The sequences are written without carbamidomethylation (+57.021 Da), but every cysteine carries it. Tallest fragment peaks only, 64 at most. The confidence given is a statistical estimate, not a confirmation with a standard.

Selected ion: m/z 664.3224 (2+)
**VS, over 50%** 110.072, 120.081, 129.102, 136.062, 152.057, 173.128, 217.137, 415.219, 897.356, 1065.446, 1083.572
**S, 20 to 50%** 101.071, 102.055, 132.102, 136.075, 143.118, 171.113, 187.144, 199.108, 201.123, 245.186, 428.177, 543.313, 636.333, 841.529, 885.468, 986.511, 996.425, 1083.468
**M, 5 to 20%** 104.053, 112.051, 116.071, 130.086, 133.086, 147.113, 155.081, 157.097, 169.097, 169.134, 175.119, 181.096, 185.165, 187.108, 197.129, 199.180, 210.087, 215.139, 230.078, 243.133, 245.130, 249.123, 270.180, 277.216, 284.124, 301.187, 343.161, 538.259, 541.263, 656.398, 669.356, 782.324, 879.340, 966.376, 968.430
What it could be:
1) VSVHDEDDVSLI - 99%
Mass error: -0.1 ppm | From protein: Carboxypeptidase B (Cpb1, B2RS76) | Position in protein: 28-39 | Organism: Mus musculus | Neutral mass: 1326.630 Da | Order taken from the database: V1-S2, V3-D5, E6-D7
Ions assigned: y1 = 132.10 | y2 = 245.19 | b2 = 187.11 | b5 = 538.26 | b7 = 782.32 | b8 = 897.36 | b9 = 996.43 | b10 = 1083.47 | b2-18 = 169.10 | b8-18 = 879.34 | b10-18 = 1065.45 | a9 = 968.43 | internal DVSL = 415.22 | imm. E = 102.06 | imm. H = 110.07

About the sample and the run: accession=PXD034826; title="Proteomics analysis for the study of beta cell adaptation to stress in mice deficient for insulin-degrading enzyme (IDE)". The sample was obtained from Mus musculus. Sample details: strain: NOD; material: pancreatic islets. Peptides were generated by digestion with trypsin. Spectrometer: timsTOF. Note that fragments of known charge are reported as if singly charged.